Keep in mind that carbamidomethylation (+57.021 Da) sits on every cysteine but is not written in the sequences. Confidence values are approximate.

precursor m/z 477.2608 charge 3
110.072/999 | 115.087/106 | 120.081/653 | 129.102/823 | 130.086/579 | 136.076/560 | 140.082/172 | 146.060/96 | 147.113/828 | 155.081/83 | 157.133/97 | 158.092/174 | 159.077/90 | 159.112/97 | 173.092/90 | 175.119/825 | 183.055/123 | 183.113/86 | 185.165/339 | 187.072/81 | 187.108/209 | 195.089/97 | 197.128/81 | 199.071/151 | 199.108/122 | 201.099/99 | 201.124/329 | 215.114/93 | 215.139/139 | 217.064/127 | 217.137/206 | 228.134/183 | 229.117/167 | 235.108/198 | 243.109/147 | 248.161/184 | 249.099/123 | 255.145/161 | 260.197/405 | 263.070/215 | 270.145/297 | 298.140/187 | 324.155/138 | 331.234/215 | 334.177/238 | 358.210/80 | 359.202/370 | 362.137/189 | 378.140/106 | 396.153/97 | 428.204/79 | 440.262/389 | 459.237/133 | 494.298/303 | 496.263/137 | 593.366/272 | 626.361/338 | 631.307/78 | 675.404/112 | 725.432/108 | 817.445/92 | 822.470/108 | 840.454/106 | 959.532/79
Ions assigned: y1 at 147.113, y2 at 248.161, y6 at 675.404, y7 at 822.470, y8 at 959.532, y1-H2O at 129.102, y1-NH3 at 130.086, y3-H2O at 358.210, a2 at 185.165, int(EEH-H2O) at 378.140, int(EEH) at 396.153, H immonium at 110.072, F immonium at 120.081
Candidate: VLEEHFTVVQTK
Reliability: high
Chemical formula: C65H104N16O20 | Error: -0.5 ppm | Bonds covered: 5 of 11 | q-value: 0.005

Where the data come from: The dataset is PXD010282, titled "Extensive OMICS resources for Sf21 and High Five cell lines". The study covers Spodoptera frugiperda and Trichoplusia ni. The sample: strain: Sf21; material: cells; extract: tryptic peptides, high pH reversed-phase prefractionated; method: MaxQuant Andromeda peak list, HCD FTMS. Proteins were digested with trypsin. The peak lists were processed by MaxQuant, which moves fragments of known charge to their 1+ m/z.